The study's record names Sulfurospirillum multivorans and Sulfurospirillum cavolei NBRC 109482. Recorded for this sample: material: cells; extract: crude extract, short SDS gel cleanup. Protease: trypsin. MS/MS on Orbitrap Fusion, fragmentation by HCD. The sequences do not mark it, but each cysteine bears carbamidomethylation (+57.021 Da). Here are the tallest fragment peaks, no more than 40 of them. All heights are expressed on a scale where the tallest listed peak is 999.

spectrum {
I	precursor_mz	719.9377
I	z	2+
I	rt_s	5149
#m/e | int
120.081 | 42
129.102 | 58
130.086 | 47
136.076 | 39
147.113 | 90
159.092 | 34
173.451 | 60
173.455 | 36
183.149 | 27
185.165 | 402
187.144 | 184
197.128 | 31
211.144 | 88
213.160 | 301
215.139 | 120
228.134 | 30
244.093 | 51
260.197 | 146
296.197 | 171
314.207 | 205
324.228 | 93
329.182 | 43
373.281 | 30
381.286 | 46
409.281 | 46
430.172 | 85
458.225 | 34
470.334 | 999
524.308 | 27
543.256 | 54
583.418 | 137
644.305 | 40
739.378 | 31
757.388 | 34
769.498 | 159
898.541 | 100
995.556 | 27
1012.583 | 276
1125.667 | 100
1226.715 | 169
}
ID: VLTLNEWIPLLK
Confidence: very strong
Other contenders: -
PTMs: none
Chemical formula: C70H115N15O17
Calculated mass: 1437.8595 Da
Precursor error: +0.9 ppm
Share of listed intensity explained: 93%
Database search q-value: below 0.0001
Protein's organism: Sulfurospirillum multivorans
Precursor neutral mass: 1437.861 Da
Matched peaks:
- 470.33: y4
- 185.17: a2
- 213.16: b2
- 1012.58: y8
- 314.21: b3
- 187.14: LT-CO internal
- 296.20: b3-H2O
- 1226.72: y10
- 769.50: y6
- 260.20: y2
- 583.42: y5
- 215.14: LT internal
- 1125.67: y9
- 898.54: y7
- 324.23: IPL internal
- 147.11: y1
- 211.14: IP internal
- 430.17: NEW internal
- 129.10: y1-H2O
- 543.26: LNEW internal
- 244.09: NE internal
- 130.09: y1-NH3
- 409.28: b4-H2O
- 329.18: TLN internal
- 458.23: TLNE internal
- 159.09: imm. W
- 197.13: LT-H2O internal
- 373.28: y3
- 228.13: LN internal
- 183.15: IP-CO internal
- 524.31: b5-NH3
- 995.56: y8-NH3